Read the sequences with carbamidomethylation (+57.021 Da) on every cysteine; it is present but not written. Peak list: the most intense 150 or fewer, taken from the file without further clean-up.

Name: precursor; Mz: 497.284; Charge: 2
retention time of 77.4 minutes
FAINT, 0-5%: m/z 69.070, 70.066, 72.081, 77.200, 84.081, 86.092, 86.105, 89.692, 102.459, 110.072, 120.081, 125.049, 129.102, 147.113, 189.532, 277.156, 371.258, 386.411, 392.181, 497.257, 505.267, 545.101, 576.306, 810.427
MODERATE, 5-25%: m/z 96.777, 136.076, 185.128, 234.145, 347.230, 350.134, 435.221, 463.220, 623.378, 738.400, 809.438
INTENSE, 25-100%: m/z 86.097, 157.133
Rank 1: AIADYLLSK
Estimated confidence: 99%
Modifications: none; Formula: C46H76N10O14; Calculated monoisotopic mass: 992.5542 Da; Bonds covered: 6 of 8; Protein: 5-amino-6-(5-phospho-D-ribitylamino)uracil phosphatase YwtE (ywtE, P96741); Position in protein: 87-95; Species: Bacillus subtilis; Neutral mass: 992.553 Da; Order taken from the database: A1-I2, Y5-L6
Fragment matches: 84.081 = Imm-K-NH3, 86.097 = Imm-L/I, 129.102 = y1-H2O, 136.076 = Imm-Y, 147.113 = y1, 157.133 = a2, 185.128 = b2, 234.145 = y2, 277.156 = internal YL, 347.230 = y3, 350.134 = internal ADY, 392.181 = internal DYL, 463.220 = internal IADY, 505.267 = internal DYLL, 623.378 = y5, 738.400 = y6, 809.438 = y7

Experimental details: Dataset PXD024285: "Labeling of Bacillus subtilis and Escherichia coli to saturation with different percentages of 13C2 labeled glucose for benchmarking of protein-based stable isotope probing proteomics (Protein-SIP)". Species in the dataset: Escherichia coli and Bacillus subtilis subsp. subtilis 6051-HGW. Conditions of this sample: strain: ATCC 6051; material: cells; medium: Bacillus minimal medium with glucose; treatment: glucose-2-13C labeling; dose: 0% 13C2 glucose (natural abundance). Peptides were generated by digestion with trypsin. Acquisition: HCD on Q Exactive Plus.